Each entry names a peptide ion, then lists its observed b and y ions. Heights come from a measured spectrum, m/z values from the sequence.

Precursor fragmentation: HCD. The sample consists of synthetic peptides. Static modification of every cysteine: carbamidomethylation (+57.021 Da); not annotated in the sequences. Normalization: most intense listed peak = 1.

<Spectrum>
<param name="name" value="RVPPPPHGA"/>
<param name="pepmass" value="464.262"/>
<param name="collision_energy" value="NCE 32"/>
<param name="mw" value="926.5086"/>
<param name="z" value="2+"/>
<moz>274.171 225.645 391.227 353.230 256.177 419.738 478.241 450.282 547.335 322.698 672.346 381.188 284.135 575.294 644.388 336.677 781.447 147.076</moz>
<relInt>1.00 0.81 0.35 0.23 0.23 0.16 0.16 0.15 0.14 0.14 0.12 0.10 0.10 0.09 0.07 0.02 0.02 0.02</relInt>
<label>"b5++" "b4++" "b7++" "b3+" "b2+" "b8++" "y5+" "b4+" "b5+" "b6++" "y7+" "y4+" "y3+" "y6+" "b6+" "y7++" "b7+" "y2+"</label>
</Spectrum>

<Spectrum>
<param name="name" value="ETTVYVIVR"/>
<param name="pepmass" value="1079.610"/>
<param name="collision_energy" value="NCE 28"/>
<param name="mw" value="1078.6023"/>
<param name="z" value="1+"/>
<moz>175.119 950.567 693.345 594.277 806.429 431.214</moz>
<relInt>1.00 0.89 0.79 0.53 0.44 0.31</relInt>
<label>"y1+" "y8+" "b6+" "b5+" "b7+" "b4+"</label>
</Spectrum>

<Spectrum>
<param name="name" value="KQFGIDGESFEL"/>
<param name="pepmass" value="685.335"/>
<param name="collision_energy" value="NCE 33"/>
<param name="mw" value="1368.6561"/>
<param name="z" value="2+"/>
<moz>132.102 962.458 574.335 875.426 1109.526 689.362 404.229 261.145 257.161 1238.569 746.383 408.213 461.251 481.733 438.217 495.245 555.267 909.420 373.695 345.184 681.309</moz>
<relInt>1.00 0.93 0.71 0.55 0.55 0.48 0.35 0.28 0.22 0.20 0.16 0.11 0.11 0.11 0.04 0.03 0.03 0.03 0.02 0.02 0.02</relInt>
<label>"y1+" "b9+" "b5+" "b8+" "b10+" "b6+" "b3+" "y2+" "b2+" "b11+" "b7+" "y3+" "b4+" "b9++" "b8++" "y4+" "b10++" "y8+" "b7++" "b6++" "y6+"</label>
</Spectrum>

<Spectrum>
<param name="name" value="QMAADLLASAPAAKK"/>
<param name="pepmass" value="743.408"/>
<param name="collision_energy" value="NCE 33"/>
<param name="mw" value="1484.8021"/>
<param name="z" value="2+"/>
<moz>743.441 514.335 856.525 672.404 260.106 1226.710 331.143 969.609 1084.636 585.372 1155.673 275.208 147.113 346.245 630.292 517.208 402.181 613.859 670.356 417.282 679.379 578.340 542.822 814.413 1357.751 428.766 901.445 972.482</moz>
<relInt>1.00 0.59 0.45 0.36 0.25 0.25 0.25 0.19 0.19 0.17 0.16 0.15 0.09 0.09 0.07 0.06 0.04 0.04 0.03 0.03 0.02 0.02 0.02 0.02 0.01 0.01 0.01 0.01</relInt>
<label>"y8+" "y5+" "y9+" "y7+" "b2+" "y13+" "b3+" "y10+" "y11+" "y6+" "y12+" "y2+" "y1+" "y3+" "b6+" "b5+" "b4+" "y13++" "b14++" "y4+" "y14++" "y12++" "y11++" "b8+" "y14+" "y9++" "b9+" "b10+"</label>
</Spectrum>

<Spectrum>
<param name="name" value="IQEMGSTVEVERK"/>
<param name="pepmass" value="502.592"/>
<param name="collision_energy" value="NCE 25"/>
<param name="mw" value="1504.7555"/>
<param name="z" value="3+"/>
<moz>632.814 502.772 696.843 242.150 568.292 660.367 759.436 531.325 1004.537 371.193 432.257 303.214 380.222 860.484 747.334 266.166 430.745 1135.578 474.261 947.516 147.113 330.687</moz>
<relInt>1.00 0.76 0.37 0.21 0.20 0.12 0.08 0.06 0.05 0.04 0.04 0.03 0.02 0.02 0.02 0.01 0.01 0.01 0.01 0.01 0.01 0.01</relInt>
<label>"y11++" "y9++" "y12++" "b2+" "y10++" "y5+" "y6+" "y4+" "y9+" "b3+" "y3+" "y2+" "y6++" "y7+" "b7+" "y4++" "y7++" "y10+" "y8++" "y8+" "y1+" "y5++"</label>
</Spectrum>

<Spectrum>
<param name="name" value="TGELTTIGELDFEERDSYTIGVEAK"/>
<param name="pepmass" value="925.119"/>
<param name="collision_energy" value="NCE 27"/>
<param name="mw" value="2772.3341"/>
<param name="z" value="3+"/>
<moz>1029.487 288.119 1187.076 1136.553 1238.638 1086.029 401.203 218.150 159.076 502.251 1243.619 822.399 147.113 684.344 503.282 967.509 347.193</moz>
<relInt>1.00 0.58 0.39 0.34 0.29 0.27 0.26 0.17 0.15 0.14 0.13 0.12 0.09 0.06 0.06 0.06 0.05</relInt>
<label>"y18++" "b3+" "y21++" "y20++" "y11+" "y19++" "b4+" "y2+" "b2+" "b5+" "y22++" "y14++" "y1+" "y12++" "y5+" "y9+" "y3+"</label>
</Spectrum>

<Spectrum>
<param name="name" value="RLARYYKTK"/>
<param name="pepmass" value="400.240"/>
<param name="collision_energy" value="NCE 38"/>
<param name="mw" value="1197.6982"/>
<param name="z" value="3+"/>
<moz>249.169 476.280 147.113 412.232 341.230 330.701 823.457 270.192 248.160</moz>
<relInt>1.00 0.83 0.53 0.41 0.38 0.37 0.28 0.24 0.18</relInt>
<label>"b4++" "b7++" "y1+" "b6++" "b3+" "b5++" "b6+" "b2+" "y2+"</label>
</Spectrum>

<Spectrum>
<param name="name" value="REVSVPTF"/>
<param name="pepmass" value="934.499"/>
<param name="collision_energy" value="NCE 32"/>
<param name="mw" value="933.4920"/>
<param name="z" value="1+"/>
<moz>364.187 571.320 472.251 769.420 286.151 267.134 385.219</moz>
<relInt>1.00 0.62 0.37 0.33 0.31 0.14 0.12</relInt>
<label>"y3+" "b5+" "b4+" "b7+" "b2+" "y2+" "b3+"</label>
</Spectrum>

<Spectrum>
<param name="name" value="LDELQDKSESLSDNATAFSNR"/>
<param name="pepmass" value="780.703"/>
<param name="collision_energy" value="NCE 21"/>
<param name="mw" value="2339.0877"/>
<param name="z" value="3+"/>
<moz>695.347 594.299 523.262 823.381 376.194 766.384 787.863 730.841 1082.486 358.161 880.427 995.454 229.118 873.905 673.328 471.245 573.270 1145.532 1258.616 599.304 629.812 541.747 1083.495 289.162 935.432 1058.500 871.403 714.330 909.424 598.289 348.177 175.119 842.425 1056.496 991.974 641.805 440.717 498.231 1345.648 1460.675 529.754 982.958 813.890 1114.009 929.457 383.696 749.842 1282.602 1195.570 1026.474 706.326 1645.755 1574.718 465.232 297.653</moz>
<relInt>1.00 0.60 0.57 0.54 0.30 0.29 0.22 0.20 0.18 0.18 0.17 0.13 0.13 0.11 0.11 0.11 0.10 0.09 0.09 0.09 0.09 0.08 0.08 0.07 0.07 0.06 0.06 0.06 0.05 0.04 0.04 0.03 0.03 0.03 0.03 0.03 0.03 0.03 0.03 0.03 0.03 0.03 0.02 0.02 0.02 0.02 0.01 0.01 0.01 0.01 0.01 0.01 0.01 0.01 0.01</relInt>
<label>"y6+" "y5+" "y4+" "b15++" "y3+" "y7+" "b14++" "b13++" "y10+" "b3+" "y8+" "y9+" "b2+" "b16++" "b12++" "b4+" "b10++" "b10+" "b11+" "b5+" "b11++" "y10++" "b20++" "y2+" "y17++" "b9+" "y16++" "b6+" "b17++" "y11++" "y6++" "y1+" "b7+" "y19++" "y18++" "y12++" "y8++" "y9++" "b12+" "b13+" "b9++" "b18++" "y15++" "y20++" "b8+" "y7++" "y14++" "y12+" "y11+" "b19++" "y13++" "b15+" "b14+" "b8++" "y5++"</label>
</Spectrum>

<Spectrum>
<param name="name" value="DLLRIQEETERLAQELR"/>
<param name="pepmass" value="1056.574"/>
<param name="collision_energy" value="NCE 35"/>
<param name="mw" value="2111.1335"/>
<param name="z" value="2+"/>
<moz>999.061 288.203 175.119 868.489 912.976 498.303 729.425 229.118 997.531 885.526 1227.622 616.341 342.202 1098.579 1014.569 739.446 1244.659 1115.617 611.388 942.518 545.304 692.365 807.926 417.246 885.977 784.426 558.312 848.455</moz>
<relInt>1.00 0.83 0.69 0.31 0.30 0.24 0.22 0.19 0.19 0.18 0.18 0.15 0.14 0.10 0.09 0.08 0.08 0.07 0.07 0.07 0.07 0.06 0.06 0.06 0.05 0.05 0.04 0.04</relInt>
<label>"y16++" "y2+" "y1+" "b7+" "b15++" "b4+" "y6+" "b2+" "b8+" "y7+" "b10+" "y5+" "b3+" "b9+" "y8+" "b6+" "y10+" "y9+" "b5+" "y15++" "y4+" "b11++" "y13++" "y3+" "y14++" "b13++" "y9++" "b14++"</label>
</Spectrum>

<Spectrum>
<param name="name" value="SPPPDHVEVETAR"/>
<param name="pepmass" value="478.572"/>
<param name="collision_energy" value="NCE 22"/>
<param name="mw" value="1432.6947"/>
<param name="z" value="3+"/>
<moz>625.312 185.092 576.786 704.357 575.315 673.839 282.145 476.246 365.680 430.201 316.145 470.746 631.283 347.204 803.426 402.217 940.485 544.256 479.735</moz>
<relInt>1.00 0.11 0.08 0.02 0.01 0.01 0.01 0.01 0.01 0.01 0.01 0.01 0.01 0.01 0.01 0.01 0.01 0.01 0.01</relInt>
<label>"y11++" "b2+" "y10++" "y6+" "y5+" "y12++" "b3+" "y4+" "b7++" "b8++" "b6++" "y8++" "b6+" "y3+" "y7+" "y7++" "y8+" "b10++" "b9++"</label>
</Spectrum>